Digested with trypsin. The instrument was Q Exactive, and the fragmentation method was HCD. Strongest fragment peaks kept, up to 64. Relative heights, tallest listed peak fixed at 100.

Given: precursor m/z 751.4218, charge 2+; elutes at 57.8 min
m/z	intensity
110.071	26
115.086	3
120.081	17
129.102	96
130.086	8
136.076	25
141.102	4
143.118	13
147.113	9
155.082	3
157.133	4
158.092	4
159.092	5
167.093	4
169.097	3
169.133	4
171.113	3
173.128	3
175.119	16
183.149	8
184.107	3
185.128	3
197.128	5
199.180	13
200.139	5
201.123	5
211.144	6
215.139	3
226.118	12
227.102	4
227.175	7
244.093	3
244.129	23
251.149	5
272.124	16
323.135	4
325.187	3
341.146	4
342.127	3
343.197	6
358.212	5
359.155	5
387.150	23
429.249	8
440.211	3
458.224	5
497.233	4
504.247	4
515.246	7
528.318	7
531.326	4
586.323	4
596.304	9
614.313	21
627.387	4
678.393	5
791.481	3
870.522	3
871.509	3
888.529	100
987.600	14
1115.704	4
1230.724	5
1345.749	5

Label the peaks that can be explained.
- 120.081: imm. F
- 129.102: a_1
- 143.118: internal-AV-CO
- 158.092: y_1-NH3
- 169.133: internal-VP-CO
- 171.113: internal-AV
- 175.119: y_1
- 183.149: internal-PL-CO
- 197.128: internal-VP
- 211.144: internal-PL
- 244.129: a_2
- 272.124: b_2
- 343.197: internal-DKV
- 358.212: internal-PLF
- 359.155: a_3
- 387.150: b_3
- 429.249: internal-PLFA
- 458.224: internal-DDKV
- 497.233: b_4-H2O
- 515.246: b_4
- 528.318: internal-PLFAV
- 531.326: y_5
- 586.323: a_5
- 596.304: b_5-H2O
- 614.313: b_5
- 627.387: internal-PLFAVV
- 678.393: y_6
- 791.481: y_7
- 870.522: y_8-H2O
- 871.509: y_8-NH3
- 888.529: y_8
- 987.600: y_9
- 1115.704: y_10
- 1230.724: y_11
- 1345.749: y_12

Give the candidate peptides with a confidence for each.
(cam)-VDDKVPLFAVVSR
Confidence in the match: high, 90%

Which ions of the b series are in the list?
b2, b3, b4 and b5.

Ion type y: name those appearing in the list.
y1, y5, y6, y7, y8, y9, y10, y11 and y12.

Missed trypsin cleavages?
Missed after K4; count 1.